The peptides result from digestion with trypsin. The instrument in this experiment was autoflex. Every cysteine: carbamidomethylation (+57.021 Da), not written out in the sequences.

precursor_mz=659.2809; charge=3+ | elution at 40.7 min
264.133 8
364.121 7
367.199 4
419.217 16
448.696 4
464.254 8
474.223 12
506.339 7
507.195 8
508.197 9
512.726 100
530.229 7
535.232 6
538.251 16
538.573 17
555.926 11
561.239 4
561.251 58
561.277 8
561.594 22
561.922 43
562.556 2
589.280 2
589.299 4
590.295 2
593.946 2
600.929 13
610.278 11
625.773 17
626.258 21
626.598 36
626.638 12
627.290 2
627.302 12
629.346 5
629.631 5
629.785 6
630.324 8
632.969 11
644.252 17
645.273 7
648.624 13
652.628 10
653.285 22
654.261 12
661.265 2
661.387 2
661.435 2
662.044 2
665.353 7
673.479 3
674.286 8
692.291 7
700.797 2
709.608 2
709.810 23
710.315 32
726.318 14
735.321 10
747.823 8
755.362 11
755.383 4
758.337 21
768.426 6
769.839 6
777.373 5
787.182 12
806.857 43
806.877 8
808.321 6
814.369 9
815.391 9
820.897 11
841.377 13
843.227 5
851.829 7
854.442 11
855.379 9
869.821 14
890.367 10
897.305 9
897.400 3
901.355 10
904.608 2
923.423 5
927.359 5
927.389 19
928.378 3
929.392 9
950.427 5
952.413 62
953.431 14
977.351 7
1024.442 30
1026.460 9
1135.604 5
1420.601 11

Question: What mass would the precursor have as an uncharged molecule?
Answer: That works out to 1974.821 Da: (m/z − 1.00728) × 3.

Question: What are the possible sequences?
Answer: VPS[Phospho]PPPAPEPPWHCGDR [99%]

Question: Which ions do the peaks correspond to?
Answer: 364.121 is b3+; 507.195 is y4+; 512.726 is y8++; 589.299 is internal-PPPAPE; 625.773 is y10++; 626.258 is y5-H2O+; 626.638 is precursor-H3PO4+++; 644.252 is y5+; 653.285 is precursor-H2O+++; 700.797 is y12-H2O++; 709.810 is y12++; 710.315 is y12++ 13C; 726.318 is b7+; 735.321 is b13++; 758.337 is y13++; 806.877 is y14++; 841.377 is y15-H3PO4++; 854.442 is b9-H3PO4+; 890.367 is y15++; 901.355 is b16++; 927.389 is y7+; 952.413 is b9+; 1024.442 is y8+

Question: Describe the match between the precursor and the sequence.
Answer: The calculated m/z equals 659.2889; accordingly, the error equals -12.1 ppm.

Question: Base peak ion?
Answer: The signal at m/z 512.726 is annotated y8++: the last 8 residues (PPWHCGDR), charge 2+.

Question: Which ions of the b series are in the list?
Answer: b3, b7, b9, b13 and b16.